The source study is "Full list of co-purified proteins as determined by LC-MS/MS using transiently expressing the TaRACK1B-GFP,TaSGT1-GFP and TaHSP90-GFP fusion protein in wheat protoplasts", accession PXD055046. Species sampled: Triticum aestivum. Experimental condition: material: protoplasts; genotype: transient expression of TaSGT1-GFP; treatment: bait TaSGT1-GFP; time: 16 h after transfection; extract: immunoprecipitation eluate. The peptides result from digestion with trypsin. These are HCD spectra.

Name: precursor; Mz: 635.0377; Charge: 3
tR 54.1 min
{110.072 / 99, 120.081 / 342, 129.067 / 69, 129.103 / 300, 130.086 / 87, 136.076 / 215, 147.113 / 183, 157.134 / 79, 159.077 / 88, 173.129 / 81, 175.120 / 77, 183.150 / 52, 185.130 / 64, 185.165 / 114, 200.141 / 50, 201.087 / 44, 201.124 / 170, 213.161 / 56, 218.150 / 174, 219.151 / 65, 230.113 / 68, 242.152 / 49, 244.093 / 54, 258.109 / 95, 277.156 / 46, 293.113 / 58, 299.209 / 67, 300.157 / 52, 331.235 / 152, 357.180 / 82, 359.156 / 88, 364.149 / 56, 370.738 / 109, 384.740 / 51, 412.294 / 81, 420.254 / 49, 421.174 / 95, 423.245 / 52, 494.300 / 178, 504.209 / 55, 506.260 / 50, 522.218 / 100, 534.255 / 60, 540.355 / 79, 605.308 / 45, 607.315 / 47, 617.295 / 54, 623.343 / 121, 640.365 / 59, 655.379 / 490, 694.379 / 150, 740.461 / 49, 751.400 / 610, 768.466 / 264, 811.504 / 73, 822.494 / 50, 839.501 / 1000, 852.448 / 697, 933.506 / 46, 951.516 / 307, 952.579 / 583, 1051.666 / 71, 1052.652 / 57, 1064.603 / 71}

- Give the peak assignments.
  839.501 [b8], 852.448 [y8], 751.400 [y7], 952.579 [b9], 655.379 [b6], 951.516 [y9], 129.103 [y1-18], 768.466 [b7], 136.076 [immonium Y], 147.113 [y1], 494.300 [y4], 218.150 [y2], 201.124 [y2-17], 331.235 [y3], 694.379 [y6], 623.343 [y5], 185.165 [int(VL-28)], 258.109 [int(GAE)], 421.174 [int(GAEY)], 159.077 [int(TG)], 359.156 [int(TGAE)], 130.086 [y1-17], 357.180 [int(LQD)], 412.294 [b4], 157.134 [int(IA-28)], 540.355 [b5], 811.504 [a8], 1064.603 [y10], 129.067 [int(GA)], 230.113 [int(TGA)], 299.209 [b3], 219.151 [y2 M+1], 185.130 [int(IA)], 293.113 [int(EY)], 364.149 [int(AEY)], 213.161 [int(VL)], 244.093 [int(QD)], 300.157 [int(DIA)], 200.141 [b2], 420.254 [b8^2], 242.152 [int(LQ)], 933.506 [y9-18], 277.156 [int(YL)], 201.087 [int(AE)]

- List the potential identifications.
  KAVLQDIAIVTGAEYLAK
Probability: 99%
Other candidates: -

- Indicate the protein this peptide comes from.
  RuBisCO large subunit-binding protein subunit alpha, chloroplastic (P08823), residues 286 to 303 (other genes whose proteins hold it: 2).

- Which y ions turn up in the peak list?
  y1, y2, y3, y4, y5, y6, y7, y8, y9 and y10.

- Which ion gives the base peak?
  The peak at m/z 839.501 comes from b8, that is, the first 8 residues (KAVLQDIA), charge 1+.